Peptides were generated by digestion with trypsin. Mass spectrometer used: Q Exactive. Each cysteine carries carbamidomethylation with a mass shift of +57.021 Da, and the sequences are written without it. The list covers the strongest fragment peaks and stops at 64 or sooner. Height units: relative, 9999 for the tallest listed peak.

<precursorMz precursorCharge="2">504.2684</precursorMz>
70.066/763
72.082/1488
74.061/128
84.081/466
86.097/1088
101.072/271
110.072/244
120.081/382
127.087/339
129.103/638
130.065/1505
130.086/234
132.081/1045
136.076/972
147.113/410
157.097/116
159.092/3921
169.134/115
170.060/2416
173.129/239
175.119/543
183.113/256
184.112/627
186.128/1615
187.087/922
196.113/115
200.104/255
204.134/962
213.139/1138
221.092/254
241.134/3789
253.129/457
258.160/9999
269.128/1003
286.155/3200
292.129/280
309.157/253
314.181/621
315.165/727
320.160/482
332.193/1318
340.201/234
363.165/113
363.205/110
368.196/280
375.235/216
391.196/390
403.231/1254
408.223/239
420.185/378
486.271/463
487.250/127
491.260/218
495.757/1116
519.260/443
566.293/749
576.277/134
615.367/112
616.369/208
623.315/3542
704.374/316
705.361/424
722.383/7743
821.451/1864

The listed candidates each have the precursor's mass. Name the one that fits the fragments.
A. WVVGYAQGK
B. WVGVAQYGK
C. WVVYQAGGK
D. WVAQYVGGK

A fits best.

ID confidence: very strong
Matched peaks: V immonium (72.082), K-NH3 immonium (84.081), Q immonium (101.072), y1-H2O (129.103), y1-NH3 (130.086), Y immonium (136.076), y1 (147.113), internal VG (157.097), W immonium (159.092), internal AQ (200.104), y2 (204.134), internal GY (221.092), a2 (258.160), b2 (286.155), internal GYA (292.129), y3-H2O (314.181), y3-NH3 (315.165), internal VGY (320.160), y3 (332.193), internal YAQ (363.165), internal VGYA (391.196), y4 (403.231), internal GYAQ (420.185), precursor-NH3++ (495.757), y5 (566.293), y6 (623.315), y7-NH3 (705.361), y7 (722.383), y8 (821.451)